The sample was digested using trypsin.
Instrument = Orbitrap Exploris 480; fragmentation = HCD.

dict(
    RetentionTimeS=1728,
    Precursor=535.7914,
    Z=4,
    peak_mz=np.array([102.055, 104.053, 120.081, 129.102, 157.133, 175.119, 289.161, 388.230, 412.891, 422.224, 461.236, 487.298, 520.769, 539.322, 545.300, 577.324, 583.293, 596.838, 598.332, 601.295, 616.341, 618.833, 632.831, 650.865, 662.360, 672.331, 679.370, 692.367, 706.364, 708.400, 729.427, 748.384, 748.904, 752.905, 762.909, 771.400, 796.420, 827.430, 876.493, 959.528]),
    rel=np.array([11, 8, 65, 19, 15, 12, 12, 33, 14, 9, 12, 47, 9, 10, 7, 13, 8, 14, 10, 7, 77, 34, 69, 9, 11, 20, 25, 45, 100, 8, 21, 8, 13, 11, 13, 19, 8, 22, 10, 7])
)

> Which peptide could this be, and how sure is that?
NREIDRHFPVFIEVVNR, probability 99%

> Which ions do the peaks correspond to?
102.055 (immonium E); 120.081 (immonium F); 175.119 (y1); 289.161 (y2); 388.230 (y3); 422.224 (b10^3); 461.236 (b7^2); 487.298 (y4); 583.293 (b9^2); 598.332 (y5-H2O); 616.341 (y5); 632.831 (b10^2); 706.364 (b11^2); 729.427 (y6); 762.909 (b12^2); 827.430 (b13^2); 876.493 (y7)

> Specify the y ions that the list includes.
y1, y2, y3, y4, y5, y6 and y7.

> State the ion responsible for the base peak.
m/z 706.364 is labelled b11^2, which refers to the first 11 residues (NREIDRHFPVF), charge 2+.

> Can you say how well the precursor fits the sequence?
Error in ppm: +1.3 (calculated m/z 535.7907).